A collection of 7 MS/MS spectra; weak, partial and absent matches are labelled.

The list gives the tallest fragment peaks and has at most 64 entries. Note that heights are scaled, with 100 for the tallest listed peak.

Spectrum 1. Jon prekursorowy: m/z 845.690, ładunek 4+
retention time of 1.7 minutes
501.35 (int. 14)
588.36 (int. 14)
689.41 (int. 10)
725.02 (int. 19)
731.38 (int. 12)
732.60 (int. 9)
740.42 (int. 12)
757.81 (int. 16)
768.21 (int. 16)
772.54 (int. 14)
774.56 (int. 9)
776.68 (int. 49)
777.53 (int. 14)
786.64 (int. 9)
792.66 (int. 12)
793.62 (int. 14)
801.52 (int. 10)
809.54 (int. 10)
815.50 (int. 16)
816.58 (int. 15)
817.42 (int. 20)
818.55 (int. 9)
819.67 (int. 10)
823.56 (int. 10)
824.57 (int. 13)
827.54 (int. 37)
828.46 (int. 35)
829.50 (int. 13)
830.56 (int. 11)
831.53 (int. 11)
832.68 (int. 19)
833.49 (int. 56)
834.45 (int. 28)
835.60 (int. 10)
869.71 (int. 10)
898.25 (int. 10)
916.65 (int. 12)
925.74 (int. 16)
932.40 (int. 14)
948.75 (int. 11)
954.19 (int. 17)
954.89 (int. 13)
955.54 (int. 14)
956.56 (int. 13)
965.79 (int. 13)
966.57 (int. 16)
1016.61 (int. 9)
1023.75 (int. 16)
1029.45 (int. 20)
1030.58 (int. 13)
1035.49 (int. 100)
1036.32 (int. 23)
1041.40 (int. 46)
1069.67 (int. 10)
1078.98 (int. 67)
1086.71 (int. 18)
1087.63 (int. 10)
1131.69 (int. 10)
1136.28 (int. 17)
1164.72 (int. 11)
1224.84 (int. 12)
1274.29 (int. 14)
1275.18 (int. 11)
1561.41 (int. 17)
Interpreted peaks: [(501.35, "y4+"), (588.36, "y5+"), (689.41, "y6+"), (776.68, "y7+"), (833.49, "y8+"), (932.40, "y9+"), (831.53, "y16++"), (1035.49, "y30+++"), (916.65, "b17++"), (1131.69, "b21++"), (1224.84, "b23++"), (1274.29, "b24++"), (815.50, "y8-H2O+"), (777.53, "y7+ M+1"), (834.45, "y8+ M+1")]
Interpretation: IYPDAALLVHPESPQSIVEMADAVGSTSQLIK (confidence 0.45); IYPDAAILVHPESPQSIVEMADAVGSTSQLIK (confidence 0.45)
I/L variants: identical fragment masses.

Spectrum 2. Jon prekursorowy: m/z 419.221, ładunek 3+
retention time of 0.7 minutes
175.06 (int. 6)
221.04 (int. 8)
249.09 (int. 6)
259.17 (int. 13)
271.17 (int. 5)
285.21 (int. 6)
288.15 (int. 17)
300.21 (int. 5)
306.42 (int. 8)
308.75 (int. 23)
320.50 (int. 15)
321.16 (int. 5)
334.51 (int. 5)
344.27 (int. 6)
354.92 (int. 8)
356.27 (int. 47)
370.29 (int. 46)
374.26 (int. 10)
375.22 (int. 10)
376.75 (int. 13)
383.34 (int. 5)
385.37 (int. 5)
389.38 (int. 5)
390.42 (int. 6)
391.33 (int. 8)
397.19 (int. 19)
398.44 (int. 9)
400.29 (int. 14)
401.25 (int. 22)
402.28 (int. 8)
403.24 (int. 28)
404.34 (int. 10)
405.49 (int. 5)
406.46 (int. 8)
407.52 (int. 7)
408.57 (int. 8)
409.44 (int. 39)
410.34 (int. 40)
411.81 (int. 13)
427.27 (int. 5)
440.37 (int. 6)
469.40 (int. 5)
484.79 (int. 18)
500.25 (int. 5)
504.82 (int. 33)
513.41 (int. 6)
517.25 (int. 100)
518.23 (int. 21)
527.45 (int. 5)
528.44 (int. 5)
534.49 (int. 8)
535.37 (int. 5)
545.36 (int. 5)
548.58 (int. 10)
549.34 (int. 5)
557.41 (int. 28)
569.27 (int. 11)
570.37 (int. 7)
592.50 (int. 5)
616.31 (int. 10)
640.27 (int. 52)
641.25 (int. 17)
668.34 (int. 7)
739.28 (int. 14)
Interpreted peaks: [(175.06, "y1+"), (288.15, "y2+"), (403.24, "y3+"), (517.25, "y4+"), (259.17, "y4++"), (616.31, "y5+"), (308.75, "y5++"), (344.27, "y6++"), (557.41, "y10++"), (569.27, "b6+"), (285.21, "b6++"), (640.27, "b7+"), (320.50, "b7++"), (739.28, "b8+"), (370.29, "b8++"), (427.27, "b9++"), (484.79, "b10++"), (271.17, "y2-NH3+"), (500.25, "y4-NH3+"), (404.34, "y3+ M+1"), (518.23, "y4+ M+1"), (641.25, "b7+ M+1")]
Interpretation: AAAHFAAVNDLR (confidence 0.99)

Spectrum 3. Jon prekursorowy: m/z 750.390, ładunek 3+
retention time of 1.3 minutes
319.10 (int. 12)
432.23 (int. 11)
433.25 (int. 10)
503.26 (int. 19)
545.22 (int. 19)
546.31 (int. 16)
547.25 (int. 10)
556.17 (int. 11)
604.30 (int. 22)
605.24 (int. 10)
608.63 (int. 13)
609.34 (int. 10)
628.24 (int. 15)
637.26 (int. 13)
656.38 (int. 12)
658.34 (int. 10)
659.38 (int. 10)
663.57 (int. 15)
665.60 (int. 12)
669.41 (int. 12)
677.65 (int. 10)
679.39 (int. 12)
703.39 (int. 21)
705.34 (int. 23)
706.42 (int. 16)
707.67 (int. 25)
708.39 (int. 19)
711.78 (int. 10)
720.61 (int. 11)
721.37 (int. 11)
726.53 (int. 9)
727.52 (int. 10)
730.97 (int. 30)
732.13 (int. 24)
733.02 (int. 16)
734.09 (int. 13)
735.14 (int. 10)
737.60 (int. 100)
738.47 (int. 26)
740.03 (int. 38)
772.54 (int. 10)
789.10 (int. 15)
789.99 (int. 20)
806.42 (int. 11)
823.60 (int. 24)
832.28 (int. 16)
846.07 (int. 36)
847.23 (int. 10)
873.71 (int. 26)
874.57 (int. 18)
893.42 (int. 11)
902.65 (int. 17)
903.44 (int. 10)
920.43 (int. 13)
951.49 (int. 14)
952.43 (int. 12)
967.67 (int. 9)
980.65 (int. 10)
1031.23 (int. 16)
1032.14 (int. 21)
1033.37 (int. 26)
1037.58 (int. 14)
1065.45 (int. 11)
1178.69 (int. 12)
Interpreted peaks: [(503.26, "y4+"), (604.30, "y5+"), (703.39, "y6+"), (832.28, "y7+"), (665.60, "y12++"), (656.38, "b6+"), (920.43, "b8+"), (823.60, "b15++"), (605.24, "y5+ M+1")]
Interpretation: TVINEVTYLPISSEVTDVNR (confidence 0.90)

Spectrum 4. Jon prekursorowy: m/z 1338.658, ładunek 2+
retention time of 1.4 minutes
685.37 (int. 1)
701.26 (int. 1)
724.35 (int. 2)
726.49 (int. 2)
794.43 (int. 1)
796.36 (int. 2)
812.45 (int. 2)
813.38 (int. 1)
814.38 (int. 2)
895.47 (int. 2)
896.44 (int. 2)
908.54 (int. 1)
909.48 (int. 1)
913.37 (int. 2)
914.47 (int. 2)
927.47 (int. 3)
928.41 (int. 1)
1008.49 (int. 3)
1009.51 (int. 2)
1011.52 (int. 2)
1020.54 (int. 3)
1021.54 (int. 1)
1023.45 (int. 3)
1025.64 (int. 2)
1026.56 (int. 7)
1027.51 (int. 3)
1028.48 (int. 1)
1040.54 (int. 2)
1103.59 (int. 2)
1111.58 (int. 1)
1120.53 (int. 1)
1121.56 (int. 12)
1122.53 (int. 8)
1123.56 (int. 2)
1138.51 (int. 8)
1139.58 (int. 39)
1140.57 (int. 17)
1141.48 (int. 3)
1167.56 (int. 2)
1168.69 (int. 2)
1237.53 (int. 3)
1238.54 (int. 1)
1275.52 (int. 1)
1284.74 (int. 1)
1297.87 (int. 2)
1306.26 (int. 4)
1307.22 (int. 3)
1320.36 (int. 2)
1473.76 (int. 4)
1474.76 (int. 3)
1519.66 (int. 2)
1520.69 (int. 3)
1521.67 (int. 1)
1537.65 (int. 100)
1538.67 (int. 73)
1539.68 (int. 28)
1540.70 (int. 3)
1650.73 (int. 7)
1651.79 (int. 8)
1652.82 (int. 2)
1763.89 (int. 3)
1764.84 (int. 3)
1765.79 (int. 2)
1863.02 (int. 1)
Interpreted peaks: [(814.38, "y7+"), (1026.56, "y9+"), (1139.58, "y10+"), (927.47, "y17++"), (1537.65, "b15+"), (1650.73, "b16+"), (1121.56, "y10-H2O+"), (1520.69, "b15-NH3+"), (1027.51, "y9+ M+1"), (1521.67, "b15-NH3+ M+1"), (1538.67, "b15+ M+1")]
Interpretation: (-17.03)-QFALSHGVAMDGLQVIDPHGNLAM(+15.99)R (confidence 0.90)

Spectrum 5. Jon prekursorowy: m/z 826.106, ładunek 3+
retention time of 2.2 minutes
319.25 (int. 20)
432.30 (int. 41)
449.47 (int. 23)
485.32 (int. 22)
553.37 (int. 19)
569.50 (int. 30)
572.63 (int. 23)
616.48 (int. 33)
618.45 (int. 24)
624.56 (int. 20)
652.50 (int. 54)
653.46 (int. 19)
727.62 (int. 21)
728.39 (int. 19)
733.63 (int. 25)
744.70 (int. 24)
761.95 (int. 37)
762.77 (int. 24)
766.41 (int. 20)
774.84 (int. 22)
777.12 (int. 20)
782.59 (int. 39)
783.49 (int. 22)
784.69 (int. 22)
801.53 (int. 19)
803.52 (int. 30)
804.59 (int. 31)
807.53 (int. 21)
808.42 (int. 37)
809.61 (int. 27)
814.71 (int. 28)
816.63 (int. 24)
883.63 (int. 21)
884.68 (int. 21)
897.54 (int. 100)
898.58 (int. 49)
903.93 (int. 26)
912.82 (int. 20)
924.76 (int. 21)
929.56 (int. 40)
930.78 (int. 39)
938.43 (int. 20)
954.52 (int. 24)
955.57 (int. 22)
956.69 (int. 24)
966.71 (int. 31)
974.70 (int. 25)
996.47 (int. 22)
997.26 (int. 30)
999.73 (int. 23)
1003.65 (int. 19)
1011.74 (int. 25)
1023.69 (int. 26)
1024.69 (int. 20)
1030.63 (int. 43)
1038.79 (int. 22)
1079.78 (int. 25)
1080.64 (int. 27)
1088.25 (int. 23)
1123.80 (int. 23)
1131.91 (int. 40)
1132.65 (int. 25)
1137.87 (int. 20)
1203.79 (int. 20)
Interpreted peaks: [(319.25, "y3+"), (432.30, "y4+"), (616.48, "y6+"), (929.56, "y9+"), (1030.63, "y10+"), (572.63, "y11++"), (1088.25, "y21++"), (1131.91, "y22++"), (803.52, "b7+"), (966.71, "b19++")]
Interpretation: TLSPFAWFAALAGITNAQAIIDGK (confidence 0.99)

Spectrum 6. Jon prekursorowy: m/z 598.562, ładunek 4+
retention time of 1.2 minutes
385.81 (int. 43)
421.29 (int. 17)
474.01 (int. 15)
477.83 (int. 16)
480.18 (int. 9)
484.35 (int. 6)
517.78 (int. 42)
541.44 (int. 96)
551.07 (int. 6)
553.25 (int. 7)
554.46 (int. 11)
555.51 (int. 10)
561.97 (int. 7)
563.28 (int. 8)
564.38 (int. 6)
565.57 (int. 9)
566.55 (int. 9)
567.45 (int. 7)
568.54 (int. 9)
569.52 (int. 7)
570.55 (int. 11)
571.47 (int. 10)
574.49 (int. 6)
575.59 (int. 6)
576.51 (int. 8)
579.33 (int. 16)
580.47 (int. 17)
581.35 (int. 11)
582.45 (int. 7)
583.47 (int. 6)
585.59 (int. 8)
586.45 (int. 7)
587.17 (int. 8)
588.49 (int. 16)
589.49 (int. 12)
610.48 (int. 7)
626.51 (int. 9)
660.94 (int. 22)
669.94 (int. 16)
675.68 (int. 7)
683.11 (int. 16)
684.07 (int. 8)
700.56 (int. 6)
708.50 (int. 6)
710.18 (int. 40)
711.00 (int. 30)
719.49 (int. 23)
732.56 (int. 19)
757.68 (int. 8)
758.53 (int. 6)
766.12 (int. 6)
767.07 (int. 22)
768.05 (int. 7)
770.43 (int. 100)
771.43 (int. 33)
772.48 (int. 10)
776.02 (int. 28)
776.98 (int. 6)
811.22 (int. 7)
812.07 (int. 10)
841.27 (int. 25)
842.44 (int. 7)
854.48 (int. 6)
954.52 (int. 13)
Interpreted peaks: [(474.01, "y4+"), (770.43, "y7+"), (385.81, "y7++"), (841.27, "y8+"), (421.29, "y8++"), (954.52, "y9+"), (477.83, "y9++"), (669.94, "b13++"), (719.49, "b14++"), (776.02, "b15++"), (811.22, "b16++"), (660.94, "b13-H2O++"), (710.18, "b14-H2O++"), (771.43, "y7+ M+1"), (842.44, "y8+ M+1")]
Interpretation: AEAAVVEHTAEETVIAPAQVVEK (confidence 0.90)

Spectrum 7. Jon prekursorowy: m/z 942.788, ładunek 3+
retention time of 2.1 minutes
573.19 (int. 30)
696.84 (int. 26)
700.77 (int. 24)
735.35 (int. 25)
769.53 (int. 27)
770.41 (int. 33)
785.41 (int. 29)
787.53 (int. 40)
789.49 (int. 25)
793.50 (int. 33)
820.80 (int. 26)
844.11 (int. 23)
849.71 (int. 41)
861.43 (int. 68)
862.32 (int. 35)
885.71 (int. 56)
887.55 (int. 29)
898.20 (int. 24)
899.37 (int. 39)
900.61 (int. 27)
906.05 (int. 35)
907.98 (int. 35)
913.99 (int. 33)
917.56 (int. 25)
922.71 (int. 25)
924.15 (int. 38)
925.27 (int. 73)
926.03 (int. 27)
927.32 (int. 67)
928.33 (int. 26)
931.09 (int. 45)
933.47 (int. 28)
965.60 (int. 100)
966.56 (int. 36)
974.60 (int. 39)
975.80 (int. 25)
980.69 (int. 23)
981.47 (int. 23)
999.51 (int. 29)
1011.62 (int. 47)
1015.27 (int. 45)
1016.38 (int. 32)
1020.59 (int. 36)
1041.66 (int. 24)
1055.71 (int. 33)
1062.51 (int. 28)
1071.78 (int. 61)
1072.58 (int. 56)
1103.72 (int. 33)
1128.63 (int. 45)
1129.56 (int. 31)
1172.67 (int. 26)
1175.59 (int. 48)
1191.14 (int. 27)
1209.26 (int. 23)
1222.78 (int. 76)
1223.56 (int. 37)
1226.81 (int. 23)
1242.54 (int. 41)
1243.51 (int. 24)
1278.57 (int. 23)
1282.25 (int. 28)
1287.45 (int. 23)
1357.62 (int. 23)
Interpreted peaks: [(861.43, "y8+"), (974.60, "y9+"), (1175.59, "y11+"), (735.35, "y13++"), (849.71, "y15++"), (906.05, "y16++"), (1020.59, "y19++"), (573.19, "b5+"), (787.53, "b7+"), (1357.62, "b13+"), (1191.14, "b22++"), (999.51, "b10-NH3+"), (1282.25, "b24-H2O++"), (1242.54, "b12+ or y23++"), (862.32, "y8+ M+1")]
Interpretation: LDDDNTLSAALLDFFNSINEDGSLAR (confidence 0.90)

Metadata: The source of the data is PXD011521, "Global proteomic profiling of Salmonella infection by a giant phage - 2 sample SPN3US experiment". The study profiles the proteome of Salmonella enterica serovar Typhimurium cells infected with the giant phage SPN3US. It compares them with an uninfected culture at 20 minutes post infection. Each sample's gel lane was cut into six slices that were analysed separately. The proteins had been digested by trypsin. Mass spectrometer: LTQ Orbitrap Velos. The fragment scans are low resolution (about ±0.5 m/z).